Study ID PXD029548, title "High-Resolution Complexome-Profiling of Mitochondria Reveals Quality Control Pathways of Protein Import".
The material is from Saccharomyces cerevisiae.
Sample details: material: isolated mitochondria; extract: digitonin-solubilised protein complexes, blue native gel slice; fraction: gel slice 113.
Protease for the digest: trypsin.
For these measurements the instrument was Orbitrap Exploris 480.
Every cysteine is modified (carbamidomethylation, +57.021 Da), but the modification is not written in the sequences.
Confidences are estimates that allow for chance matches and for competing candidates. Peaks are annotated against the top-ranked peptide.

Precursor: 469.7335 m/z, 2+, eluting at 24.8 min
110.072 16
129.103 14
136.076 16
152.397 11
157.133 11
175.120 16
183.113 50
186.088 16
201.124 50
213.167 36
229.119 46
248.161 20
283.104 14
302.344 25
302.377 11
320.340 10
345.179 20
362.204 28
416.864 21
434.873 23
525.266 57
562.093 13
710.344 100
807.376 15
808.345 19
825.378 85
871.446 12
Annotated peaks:
248.161  y2
362.204  y3
525.266  y4
710.344  y6
825.378  y7
229.119  b2
129.103  y1-H2O
345.179  y3-NH3
808.345  y7-NH3
201.124  a2
186.088  internal GQ
136.076  immonium Y
Leading candidate: LDGQYNTK, probability 99%
Calculated mass: 937.4505 Da | Error: +2.1 ppm | Cleavages seen: 5 of 7 | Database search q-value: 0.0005 | Organism: Saccharomyces cerevisiae | Precursor neutral mass: 937.452 Da